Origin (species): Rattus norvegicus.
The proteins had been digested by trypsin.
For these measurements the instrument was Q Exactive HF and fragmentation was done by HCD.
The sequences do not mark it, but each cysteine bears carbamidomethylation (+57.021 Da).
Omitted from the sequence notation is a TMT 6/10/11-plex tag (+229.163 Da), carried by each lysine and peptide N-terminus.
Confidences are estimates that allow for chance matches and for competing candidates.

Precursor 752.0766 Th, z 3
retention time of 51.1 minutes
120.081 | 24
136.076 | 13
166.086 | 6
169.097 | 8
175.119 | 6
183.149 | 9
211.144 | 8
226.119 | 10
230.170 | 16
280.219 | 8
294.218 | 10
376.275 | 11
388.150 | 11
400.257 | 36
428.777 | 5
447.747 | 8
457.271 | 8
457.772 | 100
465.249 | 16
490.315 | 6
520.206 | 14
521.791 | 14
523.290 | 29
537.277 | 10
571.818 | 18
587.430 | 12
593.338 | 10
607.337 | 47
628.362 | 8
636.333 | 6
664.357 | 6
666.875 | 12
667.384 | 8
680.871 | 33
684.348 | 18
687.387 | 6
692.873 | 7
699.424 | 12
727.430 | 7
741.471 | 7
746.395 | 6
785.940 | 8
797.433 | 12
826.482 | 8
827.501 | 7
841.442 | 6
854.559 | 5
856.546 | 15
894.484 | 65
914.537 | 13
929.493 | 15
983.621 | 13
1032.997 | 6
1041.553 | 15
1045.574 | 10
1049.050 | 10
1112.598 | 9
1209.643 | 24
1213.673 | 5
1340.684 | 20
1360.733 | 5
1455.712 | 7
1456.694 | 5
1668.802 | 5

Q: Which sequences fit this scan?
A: KPDDMPAFPLFSAFGR
Match confidence: very strong, 99%

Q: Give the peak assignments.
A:
y1	175.119
y5	537.277
y6	684.348
y7	797.433
y8	894.484
y8++	447.747
y9	1041.553
y10	1112.598
y11	1209.643
y12	1340.684
y13	1455.712
b1	587.430
b1++	294.218
b3++	400.257
b4	914.537
b4++	457.772
b5	1045.574
b5++	523.290
b6++	571.818
b7	1213.673
b7++	607.337
b8	1360.733
b8++	680.871
b10++	785.940
precursor-NH3+++	746.395
int. PA	169.097
int. PL-CO	183.149
int. PL	211.144
imm. F	120.081
intact tag	230.170

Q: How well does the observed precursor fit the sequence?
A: Theoretical m/z = 752.0747, thus error = +2.6 ppm.

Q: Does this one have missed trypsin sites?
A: No, none.

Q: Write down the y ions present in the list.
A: y1, y5, y6, y7, y8, y9, y10, y11, y12 and y13.